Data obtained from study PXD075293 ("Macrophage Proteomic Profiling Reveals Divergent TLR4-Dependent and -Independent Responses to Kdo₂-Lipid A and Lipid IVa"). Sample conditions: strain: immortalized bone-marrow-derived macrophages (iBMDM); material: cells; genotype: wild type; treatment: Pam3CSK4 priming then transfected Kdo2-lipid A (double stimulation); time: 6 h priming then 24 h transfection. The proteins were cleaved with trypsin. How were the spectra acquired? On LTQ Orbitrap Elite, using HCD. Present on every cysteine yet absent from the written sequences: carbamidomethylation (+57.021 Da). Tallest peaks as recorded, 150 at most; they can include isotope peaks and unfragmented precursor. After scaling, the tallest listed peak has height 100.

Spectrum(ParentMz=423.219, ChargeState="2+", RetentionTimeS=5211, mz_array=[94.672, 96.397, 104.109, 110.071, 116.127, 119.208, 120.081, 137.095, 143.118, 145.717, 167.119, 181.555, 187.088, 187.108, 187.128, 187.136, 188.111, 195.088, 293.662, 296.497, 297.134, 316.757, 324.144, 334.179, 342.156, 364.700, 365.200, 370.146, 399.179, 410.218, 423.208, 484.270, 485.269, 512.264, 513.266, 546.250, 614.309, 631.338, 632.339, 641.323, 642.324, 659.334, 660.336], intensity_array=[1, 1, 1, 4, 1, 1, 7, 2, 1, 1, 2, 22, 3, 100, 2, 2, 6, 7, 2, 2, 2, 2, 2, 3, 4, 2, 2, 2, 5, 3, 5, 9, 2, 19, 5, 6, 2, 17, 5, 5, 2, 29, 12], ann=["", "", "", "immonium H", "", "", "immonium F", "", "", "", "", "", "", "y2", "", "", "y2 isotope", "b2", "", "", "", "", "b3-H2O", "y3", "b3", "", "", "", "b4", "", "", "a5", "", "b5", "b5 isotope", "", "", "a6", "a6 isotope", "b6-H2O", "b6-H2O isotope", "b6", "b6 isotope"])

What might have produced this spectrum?
1) GHFGLFPA (98%)

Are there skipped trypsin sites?
None were missed.

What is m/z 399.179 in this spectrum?
You are looking at b4 at m/z 399.179, which corresponds to the first 4 residues (GHFG), charge 1+.